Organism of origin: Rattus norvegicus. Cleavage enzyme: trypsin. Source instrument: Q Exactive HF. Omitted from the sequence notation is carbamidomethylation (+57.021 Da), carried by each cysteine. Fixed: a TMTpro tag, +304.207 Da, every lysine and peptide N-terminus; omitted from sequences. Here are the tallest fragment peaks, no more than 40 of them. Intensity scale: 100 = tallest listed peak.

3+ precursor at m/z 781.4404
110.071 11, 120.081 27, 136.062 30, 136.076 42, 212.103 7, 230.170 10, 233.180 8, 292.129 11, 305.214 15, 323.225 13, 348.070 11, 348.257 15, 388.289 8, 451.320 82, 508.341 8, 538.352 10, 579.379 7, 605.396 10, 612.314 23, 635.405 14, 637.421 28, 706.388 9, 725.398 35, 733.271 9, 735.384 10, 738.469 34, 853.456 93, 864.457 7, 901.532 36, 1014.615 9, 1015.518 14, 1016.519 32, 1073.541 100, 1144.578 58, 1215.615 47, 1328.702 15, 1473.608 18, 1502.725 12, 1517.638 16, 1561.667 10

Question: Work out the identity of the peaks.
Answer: 120.081 immonium F, 136.076 immonium Y, 292.129 int QY, 305.214 whole tag, 451.320 y1, 612.314 b2, 637.421 y3, 725.398 b3, 738.469 y4, 853.456 b4, 901.532 y5, 1014.615 y6, 1016.519 b5, 1073.541 b6, 1144.578 b7, 1215.615 b8, 1328.702 b9

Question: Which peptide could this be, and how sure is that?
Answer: {"FCLQYGAALIYTSVK": "99%"}

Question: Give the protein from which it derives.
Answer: Cytoplasmic dynein 1 light intermediate chain 1 (Dync1li1, Q9QXU8), residues 274 to 288 (shared; other genes: 5).

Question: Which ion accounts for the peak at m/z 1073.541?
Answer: At m/z 1073.541: b6, corresponding to the first 6 residues (FCLQYG), charge 1+.